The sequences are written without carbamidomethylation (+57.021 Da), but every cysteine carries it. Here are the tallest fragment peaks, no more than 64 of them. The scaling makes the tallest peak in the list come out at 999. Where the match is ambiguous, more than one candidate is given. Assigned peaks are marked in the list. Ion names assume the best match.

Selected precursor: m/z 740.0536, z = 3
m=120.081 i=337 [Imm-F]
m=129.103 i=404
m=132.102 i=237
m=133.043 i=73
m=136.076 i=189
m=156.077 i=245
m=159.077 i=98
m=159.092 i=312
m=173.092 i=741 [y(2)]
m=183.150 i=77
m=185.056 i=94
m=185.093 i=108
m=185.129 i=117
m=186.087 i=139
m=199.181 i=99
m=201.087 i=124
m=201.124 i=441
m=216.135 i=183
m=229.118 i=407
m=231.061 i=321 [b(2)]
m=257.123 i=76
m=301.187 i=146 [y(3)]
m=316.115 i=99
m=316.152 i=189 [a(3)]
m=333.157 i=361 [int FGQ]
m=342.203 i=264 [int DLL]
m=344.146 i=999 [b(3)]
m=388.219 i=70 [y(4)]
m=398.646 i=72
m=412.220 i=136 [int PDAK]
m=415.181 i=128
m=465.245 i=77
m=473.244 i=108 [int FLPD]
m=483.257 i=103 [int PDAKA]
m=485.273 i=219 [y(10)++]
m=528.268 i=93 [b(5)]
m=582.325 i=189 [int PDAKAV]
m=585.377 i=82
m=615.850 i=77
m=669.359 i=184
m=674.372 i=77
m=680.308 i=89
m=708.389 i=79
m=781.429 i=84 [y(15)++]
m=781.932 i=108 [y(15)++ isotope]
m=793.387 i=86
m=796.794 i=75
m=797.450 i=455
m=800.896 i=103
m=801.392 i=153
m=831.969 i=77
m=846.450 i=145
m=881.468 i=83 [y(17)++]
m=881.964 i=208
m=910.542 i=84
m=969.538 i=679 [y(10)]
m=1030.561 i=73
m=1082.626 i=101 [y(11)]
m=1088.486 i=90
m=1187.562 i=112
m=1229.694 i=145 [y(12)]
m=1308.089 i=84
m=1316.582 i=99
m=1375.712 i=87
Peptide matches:
1. DDLLAEFGQFLPDAKAVSKPG	99%
PTMs: none
Calculated monoisotopic mass: 2217.1317 Da
Mass error: +3.3 ppm
Intensity explained: 46%
Backbone bonds with an ion: 11 of 20
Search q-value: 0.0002
Taxon: Trichoplusia ni
Observed mass: 2217.139 Da

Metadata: The sample under study is from Trichoplusia ni. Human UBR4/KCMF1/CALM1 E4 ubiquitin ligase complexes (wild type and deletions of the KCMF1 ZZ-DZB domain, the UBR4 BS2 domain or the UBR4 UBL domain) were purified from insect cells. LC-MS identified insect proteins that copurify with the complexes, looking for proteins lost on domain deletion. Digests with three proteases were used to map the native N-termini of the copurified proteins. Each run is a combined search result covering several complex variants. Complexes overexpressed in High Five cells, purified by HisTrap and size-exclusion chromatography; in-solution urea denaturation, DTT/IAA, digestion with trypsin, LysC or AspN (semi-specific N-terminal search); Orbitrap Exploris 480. Recorded for this sample: strain: High Five cells; material: purified recombinant human UBR4/KCMF1/CALM1 complex with copurified insect proteins; extract: HisTrap affinity and size-exclusion purification. For digestion, Asp-N was used. Run on Orbitrap Exploris 480, fragmented with HCD.